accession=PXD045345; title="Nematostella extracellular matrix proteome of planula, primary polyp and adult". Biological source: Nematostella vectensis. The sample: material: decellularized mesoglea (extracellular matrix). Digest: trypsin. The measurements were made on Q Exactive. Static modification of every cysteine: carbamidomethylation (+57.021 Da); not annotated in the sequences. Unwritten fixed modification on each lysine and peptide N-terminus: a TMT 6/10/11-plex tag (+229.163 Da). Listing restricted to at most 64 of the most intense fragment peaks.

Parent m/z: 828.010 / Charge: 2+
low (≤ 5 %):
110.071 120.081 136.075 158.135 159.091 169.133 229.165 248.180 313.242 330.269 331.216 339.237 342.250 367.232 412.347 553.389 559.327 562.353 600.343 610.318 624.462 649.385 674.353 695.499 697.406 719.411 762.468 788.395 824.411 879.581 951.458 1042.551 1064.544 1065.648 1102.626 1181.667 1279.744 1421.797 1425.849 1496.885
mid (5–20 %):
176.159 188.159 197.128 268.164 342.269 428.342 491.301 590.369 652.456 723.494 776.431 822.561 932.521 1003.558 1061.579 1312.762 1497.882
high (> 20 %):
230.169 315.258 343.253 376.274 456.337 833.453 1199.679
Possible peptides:
* IIPVAVGGEVDK | 99%
Modifications: only the fixed ones
Formula: C70[13C]8H133N15[15N]2O21
Monoisotopic mass: 1654.0071 Da
Matched intensity: 83%
Bonds covered: 11 of 11
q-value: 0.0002
Observed mass: 1654.005 Da
Stretches of unproven order: none
Peak identities:
169.133: internal PV-28
197.128: internal PV
230.169: tag ion
268.164: internal PVA
315.258: a1
343.253: b1
367.232: internal PVAV
376.274: y1
428.342: a2
456.337: b2
491.301: y2
553.389: b3
590.369: y3
600.343: y10^2
624.462: a4
652.456: b4
695.499: a5
719.411: y4
723.494: b5
776.431: y5
822.561: b6
833.453: y6
879.581: b7
932.521: y7
1003.558: y8
1065.648: b9
1102.626: y9
1181.667: y10-18
1199.679: y10
1279.744: b11
1312.762: y11